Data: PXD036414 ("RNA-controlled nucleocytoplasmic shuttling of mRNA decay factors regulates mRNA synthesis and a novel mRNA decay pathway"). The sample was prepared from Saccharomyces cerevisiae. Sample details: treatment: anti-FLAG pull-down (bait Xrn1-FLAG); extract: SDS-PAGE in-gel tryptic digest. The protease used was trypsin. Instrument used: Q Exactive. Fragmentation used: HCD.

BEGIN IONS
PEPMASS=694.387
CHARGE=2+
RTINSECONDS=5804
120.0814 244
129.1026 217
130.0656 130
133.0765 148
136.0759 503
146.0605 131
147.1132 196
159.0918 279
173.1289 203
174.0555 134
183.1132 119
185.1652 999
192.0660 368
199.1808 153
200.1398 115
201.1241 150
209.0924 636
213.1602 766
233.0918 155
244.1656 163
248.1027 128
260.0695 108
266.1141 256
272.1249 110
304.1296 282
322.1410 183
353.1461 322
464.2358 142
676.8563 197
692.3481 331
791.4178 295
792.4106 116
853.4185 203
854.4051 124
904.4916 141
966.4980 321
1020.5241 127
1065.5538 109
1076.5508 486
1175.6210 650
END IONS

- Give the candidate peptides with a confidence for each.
  LVVGDLVIDTSEK - 0.99

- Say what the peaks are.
  y1-H2O 129.1026; y1 147.1132; a2 185.1652; b2 213.1602; int. VGD 272.1249; y4 464.2358; y6 692.3481; y7 791.4178; y10 1076.5508; y11 1175.6210

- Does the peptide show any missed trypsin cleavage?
  There are none.